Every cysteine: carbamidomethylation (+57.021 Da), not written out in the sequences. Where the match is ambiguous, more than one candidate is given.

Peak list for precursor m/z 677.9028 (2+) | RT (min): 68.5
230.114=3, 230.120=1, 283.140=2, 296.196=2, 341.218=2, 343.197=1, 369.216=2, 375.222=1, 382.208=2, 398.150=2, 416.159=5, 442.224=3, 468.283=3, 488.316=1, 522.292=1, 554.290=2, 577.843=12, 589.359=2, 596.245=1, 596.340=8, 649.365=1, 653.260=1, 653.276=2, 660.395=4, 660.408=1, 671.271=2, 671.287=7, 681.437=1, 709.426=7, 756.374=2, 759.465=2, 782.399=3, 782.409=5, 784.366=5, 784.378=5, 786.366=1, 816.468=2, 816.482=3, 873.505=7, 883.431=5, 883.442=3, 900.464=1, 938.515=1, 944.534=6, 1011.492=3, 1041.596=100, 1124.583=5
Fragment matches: 375.222: y3 +DIK, 589.359: y5 +TI, 660.395: y6 +A, 759.465: y7 +V, 816.482: y8 +G, 873.505: y9 +G, 944.534: y10 +A, 1041.596: y11 +P, 577.843: y12(2+) +I, 596.340: b7, 296.196: b3-18, 283.140: internal PAGG, 382.208: internal PAGGV
First choice: VTIPAGGVATIDIK
Estimated confidence: 99%
Modifications: none; Share of listed intensity explained: 62%; Backbone bonds with an ion: 9 of 13; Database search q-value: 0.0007; Measured neutral mass: 1353.791 Da; Peptide ends: one end was not made by the enzyme; Stretches of unproven order: V1-T2, T10-I11, D12-K14

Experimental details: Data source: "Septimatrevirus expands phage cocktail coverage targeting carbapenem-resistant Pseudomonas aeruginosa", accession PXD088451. Proteolysis was carried out with trypsin. Mass spectrometer: timsTOF HT.